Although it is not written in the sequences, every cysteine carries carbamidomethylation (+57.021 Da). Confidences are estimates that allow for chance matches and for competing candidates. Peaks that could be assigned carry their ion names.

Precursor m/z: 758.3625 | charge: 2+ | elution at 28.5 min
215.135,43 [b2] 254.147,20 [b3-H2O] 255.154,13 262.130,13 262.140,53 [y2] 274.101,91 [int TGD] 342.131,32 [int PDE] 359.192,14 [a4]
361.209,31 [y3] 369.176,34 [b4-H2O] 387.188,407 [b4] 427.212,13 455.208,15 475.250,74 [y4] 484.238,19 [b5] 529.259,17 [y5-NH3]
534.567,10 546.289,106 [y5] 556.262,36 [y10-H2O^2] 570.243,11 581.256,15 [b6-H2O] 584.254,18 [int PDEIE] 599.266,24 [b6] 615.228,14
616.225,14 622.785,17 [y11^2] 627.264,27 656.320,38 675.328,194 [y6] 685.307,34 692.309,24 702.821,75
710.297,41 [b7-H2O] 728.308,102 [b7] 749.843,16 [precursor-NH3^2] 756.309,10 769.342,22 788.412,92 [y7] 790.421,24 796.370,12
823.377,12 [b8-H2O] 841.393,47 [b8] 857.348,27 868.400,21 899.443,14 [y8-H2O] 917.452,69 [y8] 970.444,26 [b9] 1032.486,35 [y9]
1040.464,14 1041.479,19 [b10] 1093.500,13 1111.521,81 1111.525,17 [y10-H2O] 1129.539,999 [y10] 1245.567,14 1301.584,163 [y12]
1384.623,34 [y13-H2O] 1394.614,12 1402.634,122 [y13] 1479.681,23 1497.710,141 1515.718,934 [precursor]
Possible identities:
1. LTGDPDEIEANVDK 0.99
Mods: none
Theoretical neutral mass: 1514.7100 Da
Mass error: +0.3 ppm
Intensity explained: 85%
Source protein: Alkylphosphonate utilization operon protein PhnA (CCNA_03100, A0A0H3CBE6)
Precursor neutral mass: 1514.710 Da

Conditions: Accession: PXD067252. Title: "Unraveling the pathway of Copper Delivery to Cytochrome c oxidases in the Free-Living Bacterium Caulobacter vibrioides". Species sampled: Caulobacter vibrioides NA1000. Digested with trypsin. Spectrometer: timsTOF Pro.